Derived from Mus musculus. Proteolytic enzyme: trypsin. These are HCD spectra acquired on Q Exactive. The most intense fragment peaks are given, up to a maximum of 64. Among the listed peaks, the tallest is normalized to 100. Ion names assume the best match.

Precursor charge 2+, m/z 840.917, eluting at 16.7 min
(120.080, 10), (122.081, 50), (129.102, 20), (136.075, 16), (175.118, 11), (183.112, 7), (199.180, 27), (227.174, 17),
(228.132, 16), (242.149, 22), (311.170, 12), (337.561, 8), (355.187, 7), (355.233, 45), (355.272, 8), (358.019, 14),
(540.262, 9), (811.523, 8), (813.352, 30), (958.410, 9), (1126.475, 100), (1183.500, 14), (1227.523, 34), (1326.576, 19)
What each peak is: 1126.475 -> y10, 355.233 -> b3, 1227.523 -> y11, 813.352 -> y7, 199.180 -> a2, 242.149 -> int LQ, 227.174 -> b2, 136.075 -> imm. Y, 228.132 -> int QV, 175.118 -> y1, 540.262 -> y4
Candidates, best first:
1. LLQVTPTDSGEYVCR: 99%
Formula: C72H117N19O25S
Theoretical neutral mass: 1679.8189 Da
Matched intensity: 64%
Backbone bonds with an ion: 7 of 14
Measured neutral mass: 1679.819 Da
Residues the ladder does not order: P6-D8, S9-E11, Y12-C14